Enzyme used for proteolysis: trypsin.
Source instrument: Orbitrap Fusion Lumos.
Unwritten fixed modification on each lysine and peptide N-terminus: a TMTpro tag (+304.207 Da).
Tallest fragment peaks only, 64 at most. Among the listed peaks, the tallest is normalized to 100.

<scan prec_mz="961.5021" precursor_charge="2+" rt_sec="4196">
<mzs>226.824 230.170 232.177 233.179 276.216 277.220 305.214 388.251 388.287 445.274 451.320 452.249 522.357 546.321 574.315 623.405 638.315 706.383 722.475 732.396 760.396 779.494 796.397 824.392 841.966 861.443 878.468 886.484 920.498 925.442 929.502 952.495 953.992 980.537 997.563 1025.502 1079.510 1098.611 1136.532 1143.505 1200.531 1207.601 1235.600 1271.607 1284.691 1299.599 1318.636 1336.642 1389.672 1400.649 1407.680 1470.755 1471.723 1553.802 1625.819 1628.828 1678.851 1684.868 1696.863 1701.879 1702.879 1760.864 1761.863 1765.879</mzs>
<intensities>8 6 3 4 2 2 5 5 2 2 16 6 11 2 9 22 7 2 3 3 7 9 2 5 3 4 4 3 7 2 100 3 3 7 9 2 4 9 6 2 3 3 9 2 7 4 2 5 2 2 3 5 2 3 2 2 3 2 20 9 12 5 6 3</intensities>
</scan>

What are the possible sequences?
M[+15.9949]GEWTW[+31.9898]GVTAK
Conf.: 90%
Next best: -

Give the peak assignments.
305.214 = tag ion, 445.274 = b2-CH4SO, 451.320 = y1, 452.249 = b1, 522.357 = y2, 574.315 = b3-CH4SO, 623.405 = y3, 638.315 = b3, 722.475 = y4, 760.396 = b4-CH4SO, 779.494 = y5, 796.397 = a4, 824.392 = b4, 861.443 = b5-CH4SO, 925.442 = b5, 929.502 = prec-CH4SO++, 952.495 = prec-H2O++, 980.537 = y6-NH3, 997.563 = y6, 1079.510 = b6-CH4SO, 1098.611 = y7, 1136.532 = b7-CH4SO, 1143.505 = b6, 1200.531 = b7, 1235.600 = b8-CH4SO, 1271.607 = a8, 1284.691 = y8, 1299.599 = b8, 1336.642 = b9-CH4SO, 1400.649 = b9, 1407.680 = b10-CH4SO, 1470.755 = y10

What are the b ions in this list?
b1, b3, b4, b5, b6, b7, b8 and b9.

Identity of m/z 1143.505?
Ion b6 is the peak at m/z 1143.505: the first 6 residues (MGEWTW), charge 1+.

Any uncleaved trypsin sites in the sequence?
No, none.